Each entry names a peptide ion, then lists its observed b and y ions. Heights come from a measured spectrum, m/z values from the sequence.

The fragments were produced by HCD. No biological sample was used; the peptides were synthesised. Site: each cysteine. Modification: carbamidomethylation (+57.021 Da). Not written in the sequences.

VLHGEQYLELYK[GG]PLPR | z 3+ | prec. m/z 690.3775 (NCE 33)
175.119 7 y1
213.160 2 b2
241.658 4 y4²⁺
272.172 15 y2
350.219 8 b3
362.727 5 y5²⁺
385.256 2 y3
414.206 3 b7²⁺
444.259 6 y6²⁺
482.309 100 y4
535.269 3 b9²⁺
536.283 5 b5
664.341 15 b6
724.446 25 y5
827.405 27 b7
887.510 38 y6
928.986 5 y14²⁺
940.489 14 b8
1000.594 17 y7
1069.531 25 b9
1129.636 14 y8
1182.615 10 b10
1242.720 3 y9
1345.679 3 b11

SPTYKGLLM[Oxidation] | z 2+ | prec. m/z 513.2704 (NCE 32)
166.053 100 y1
185.092 33 b2
279.137 30 y2
286.140 7 b3
392.221 2 y3
449.243 6 y4
469.754 44 y8²⁺
577.338 24 y5
634.320 5 b6
740.401 38 y6
747.404 17 b7
841.449 53 y7
860.488 12 b8
938.502 2 y8

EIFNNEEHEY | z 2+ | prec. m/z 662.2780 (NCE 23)
182.081 6 y1
243.134 41 b2
311.124 3 y2
390.202 4 b3
448.183 15 y3
467.680 5 y7²⁺
541.215 54 y8²⁺
577.225 16 y4
597.757 4 y9²⁺
618.288 3 b5
706.268 18 y5
747.331 2 b6
820.311 38 y6
934.354 58 y7
1081.422 100 y8

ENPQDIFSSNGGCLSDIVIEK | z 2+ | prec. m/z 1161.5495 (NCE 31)
147.113 13 y1
244.093 13 b2
276.155 21 y2
341.146 100 b3
389.239 25 y3
488.308 28 y4
584.231 9 b5
601.392 16 y5
697.315 17 b6
716.419 6 y6
803.451 6 y7
916.535 5 y8
1040.007 18 y19²⁺
1076.566 4 y9
1190.609 11 y11
1304.651 5 y12
1391.683 13 y13
1478.716 26 y14
1625.784 29 y15

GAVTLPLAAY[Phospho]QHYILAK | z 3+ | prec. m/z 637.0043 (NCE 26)
147.113 2 y1
218.150 3 y2
228.134 4 b3
329.182 6 b4
331.234 2 y3
442.266 5 b5
593.786 2 y9²⁺
629.305 10 y10²⁺
685.847 4 y11²⁺
723.440 2 b8
734.373 100 y12²⁺
790.915 13 y13²⁺
841.439 16 y14²⁺
890.974 2 y15²⁺
1115.529 2 y8
1186.566 4 y9
1257.603 3 y10

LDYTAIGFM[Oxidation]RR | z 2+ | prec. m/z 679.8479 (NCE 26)
175.119 24 y1
229.118 3 b2
392.182 2 b3
398.218 1 y6²⁺
433.737 2 y7²⁺
484.261 1 y8²⁺
493.229 1 b4
564.266 4 b5
565.792 100 y9²⁺
623.306 2 y10²⁺
677.350 2 b6
682.345 2 y5

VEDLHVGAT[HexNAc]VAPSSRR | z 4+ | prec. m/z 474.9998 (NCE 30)
175.119 28 y1
229.118 63 b2
297.648 3 b5²⁺
301.672 42 y5²⁺
337.191 26 y6²⁺
344.145 100 b3
386.725 9 y7²⁺
457.229 7 b4
480.923 11 y12³⁺
505.284 5 y4
518.618 3 y13³⁺
556.960 11 y14³⁺
594.288 58 b5
599.974 8 y15³⁺
602.337 58 y5
602.818 20 y10²⁺
652.352 19 y11²⁺
673.374 18 y6
693.357 26 b6
720.881 8 y12²⁺
821.415 9 b8

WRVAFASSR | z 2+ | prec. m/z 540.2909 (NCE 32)
175.119 49 y1
262.151 5 y2
343.188 28 b2
349.183 8 y3
366.203 2 b6²⁺
420.220 20 y4
442.256 4 b3
447.251 15 y8²⁺
513.293 7 b4
567.289 25 y5
638.326 50 y6
660.362 15 b5
731.399 29 b6
737.394 100 y7
818.431 20 b7
905.463 20 b8